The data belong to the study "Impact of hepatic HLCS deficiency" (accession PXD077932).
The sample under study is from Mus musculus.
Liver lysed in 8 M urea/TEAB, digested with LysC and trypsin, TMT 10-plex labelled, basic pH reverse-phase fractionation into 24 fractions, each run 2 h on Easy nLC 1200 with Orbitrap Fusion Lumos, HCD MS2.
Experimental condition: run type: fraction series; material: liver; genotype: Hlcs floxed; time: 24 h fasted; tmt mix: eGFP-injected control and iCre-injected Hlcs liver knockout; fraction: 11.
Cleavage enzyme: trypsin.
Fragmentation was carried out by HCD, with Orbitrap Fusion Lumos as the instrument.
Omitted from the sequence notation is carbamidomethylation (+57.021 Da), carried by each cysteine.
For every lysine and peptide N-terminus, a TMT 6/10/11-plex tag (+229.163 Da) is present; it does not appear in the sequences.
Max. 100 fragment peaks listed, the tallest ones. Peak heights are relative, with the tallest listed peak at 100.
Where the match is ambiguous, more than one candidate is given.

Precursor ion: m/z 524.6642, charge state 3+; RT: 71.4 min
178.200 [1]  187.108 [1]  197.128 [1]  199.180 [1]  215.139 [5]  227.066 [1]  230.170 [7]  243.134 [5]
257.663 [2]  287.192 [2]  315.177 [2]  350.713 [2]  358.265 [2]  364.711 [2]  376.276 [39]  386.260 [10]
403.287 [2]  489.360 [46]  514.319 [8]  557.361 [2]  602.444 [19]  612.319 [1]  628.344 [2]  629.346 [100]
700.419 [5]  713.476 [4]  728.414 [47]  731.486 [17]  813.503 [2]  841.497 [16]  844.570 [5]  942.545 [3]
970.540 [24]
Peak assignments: 376.276 y1, 489.360 y2, 602.444 y3, 731.486 y4, 844.570 y5, 287.192 b1, 386.260 b2, 514.319 b3, 629.346 b4, 728.414 b5, 841.497 b6, 970.540 b7, 713.476 y4-H2O, 612.319 b4-NH3, 358.265 a2, 700.419 a5, 813.503 a6, 942.545 a7, 215.139 internal-LE-CO, 243.134 internal-LE, 230.170 cleaved tag
Top candidate: GVQDVLEILK
Assignment confidence: 0.99
Not ruled out: none
Precursor mass error: +0.5 ppm; Backbone bonds with an ion: 9 of 9; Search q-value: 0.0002; Protein match: 2-Hydroxyacid oxidase 1 (Hao1, Q9WU19); Taxon: Mus musculus; Precursor neutral mass: 1570.971 Da; Residues the ladder does not order: none